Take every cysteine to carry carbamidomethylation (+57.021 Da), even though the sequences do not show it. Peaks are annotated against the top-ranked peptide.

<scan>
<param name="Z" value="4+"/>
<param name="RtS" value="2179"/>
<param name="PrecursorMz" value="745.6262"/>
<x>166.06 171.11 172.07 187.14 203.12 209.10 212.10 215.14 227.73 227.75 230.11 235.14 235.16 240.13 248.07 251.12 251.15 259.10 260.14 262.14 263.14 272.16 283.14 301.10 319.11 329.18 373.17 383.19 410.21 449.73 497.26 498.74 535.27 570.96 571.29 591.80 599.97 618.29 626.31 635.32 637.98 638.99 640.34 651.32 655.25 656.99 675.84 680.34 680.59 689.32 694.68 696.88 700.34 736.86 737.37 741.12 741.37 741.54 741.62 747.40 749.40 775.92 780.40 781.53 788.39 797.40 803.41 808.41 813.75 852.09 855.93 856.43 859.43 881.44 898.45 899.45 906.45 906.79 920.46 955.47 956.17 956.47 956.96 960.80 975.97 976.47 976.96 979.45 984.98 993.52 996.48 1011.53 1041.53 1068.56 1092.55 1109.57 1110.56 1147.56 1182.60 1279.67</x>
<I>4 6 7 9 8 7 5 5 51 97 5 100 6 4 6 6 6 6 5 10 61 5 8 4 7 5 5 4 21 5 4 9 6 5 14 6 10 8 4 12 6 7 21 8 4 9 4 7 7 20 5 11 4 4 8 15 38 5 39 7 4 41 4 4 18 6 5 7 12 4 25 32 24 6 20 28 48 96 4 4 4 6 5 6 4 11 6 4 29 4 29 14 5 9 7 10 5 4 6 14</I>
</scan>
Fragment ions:
- y(2), 262.14
- y(5), 618.29
- y(6), 689.32
- y(7), 788.39
- y(8), 859.43
- y(9), 996.48
- y(9)++, 498.74
- y(10), 1109.57
- y(12), 1279.67
- y(12)++, 640.34
- y(13)++, 696.88
- y(14)++, 747.40
- y(15)++, 775.92
- y(16)++, 855.93
- y(16)+++, 570.96
- y(17)++, 899.45
- y(17)+++, 599.97
- y(18)++, 956.47
- y(18)+++, 637.98
- y(19)++, 984.98
- y(19)+++, 656.99
- y(20)++, 1041.53
- y(20)+++, 694.68
- y(23)+++, 813.75
- y(25)+++, 906.45
- y(26)+++, 960.80
- b(2), 263.14
- b(3), 410.21
- b(6), 797.40
- b(7), 898.45
- b(7)++, 449.73
- b(8), 1011.53
- b(9), 1068.56
- b(10), 1182.60
- b(10)++, 591.80
- b(11)++, 635.32
- b(25)+++, 906.79
- y(3)-NH3, 373.17
- y(9)-NH3, 979.45
- y(10)-NH3, 1092.55
- y(19)-H2O++, 975.97
- y(19)-NH3++, 976.47
- y(22)-NH3++, 1147.56
- b(8)-H2O, 993.52
- b(8)-H2O++, 497.26
- b(11)-H2O++, 626.31
- a(2), 235.14
- prec-H2O++++, 741.12
- prec-NH3++++, 741.37
- internal-IG, 171.11
- internal-GN, 172.07
- internal-TI-CO, 187.14
- internal-HA, 209.10
- internal-QT-H2O, 212.10
- internal-TI, 215.14
- internal-QT, 230.11
- internal-SC, 248.07
- internal-IH, 251.15
- internal-GNS, 259.10
- internal-MK, 260.14
- internal-TIG, 272.16
- internal-CGT-H2O, 301.10
- internal-CGT, 319.11
- internal-GTIG, 329.18
- internal-FMKQ, 535.27
- prec-NH3++++ M+1, 741.62
- y(16)++ M+1, 856.43
Proposed peptide: VYFMKQTIGNSCGTIGLIHAVANNQDK - 99%
Mods: only the fixed ones; Elemental formula: C129H207N37O40S2; Calculated monoisotopic mass: 2978.4742 Da; Precursor mass error: +0.5 ppm; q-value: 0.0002; Order not shown by the fragments: K5-Q6, G16-L17, N23-Q25, D26-K27

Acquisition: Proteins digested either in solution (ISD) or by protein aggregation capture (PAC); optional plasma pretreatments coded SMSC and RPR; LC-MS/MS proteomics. Digest: trypsin. Dissociation method: HCD.